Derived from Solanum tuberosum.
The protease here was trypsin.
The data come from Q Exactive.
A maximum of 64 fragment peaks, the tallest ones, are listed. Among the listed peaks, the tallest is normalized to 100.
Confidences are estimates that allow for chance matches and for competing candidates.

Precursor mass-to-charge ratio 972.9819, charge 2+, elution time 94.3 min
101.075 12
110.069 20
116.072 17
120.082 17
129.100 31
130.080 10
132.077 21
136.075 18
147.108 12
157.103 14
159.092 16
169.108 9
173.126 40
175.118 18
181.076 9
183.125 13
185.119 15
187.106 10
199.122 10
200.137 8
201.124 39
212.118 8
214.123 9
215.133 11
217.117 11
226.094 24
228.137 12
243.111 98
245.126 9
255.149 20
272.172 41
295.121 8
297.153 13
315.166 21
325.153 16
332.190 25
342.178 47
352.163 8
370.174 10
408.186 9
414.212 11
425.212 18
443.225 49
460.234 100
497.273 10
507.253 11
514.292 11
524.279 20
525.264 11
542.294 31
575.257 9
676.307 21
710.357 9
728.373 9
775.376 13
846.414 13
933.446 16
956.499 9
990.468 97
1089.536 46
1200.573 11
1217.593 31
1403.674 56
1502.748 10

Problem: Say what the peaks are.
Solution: 175.118 y1 +R; 272.172 y2 +P; 460.234 y4 +GM; 575.257 y5 +D; 676.307 y6 +T; 775.376 y7 +V; 846.414 y8 +A; 933.446 y9 +S; 990.468 y10 +G; 1089.536 y11 +V; 1217.593 y12 +Q; 1403.674 y13 +W; 1502.748 y14 +V; 201.124 b2 +TV; 315.166 b3 +N; 443.225 b4 +Q; 542.294 b5 +V; 728.373 b6 +W; 1200.573 y12-NH3; 297.153 b3-H2O; 425.212 b4-H2O; 524.279 b5-H2O; 525.264 b5-NH3; 710.357 b6-H2O; 173.126 a2; 243.111 internal NQ; 342.178 internal VNQ; 414.212 internal QVW; 159.092 Imm-W

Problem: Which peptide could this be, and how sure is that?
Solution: TVNQVWQVGSAVTDGMPR [99%]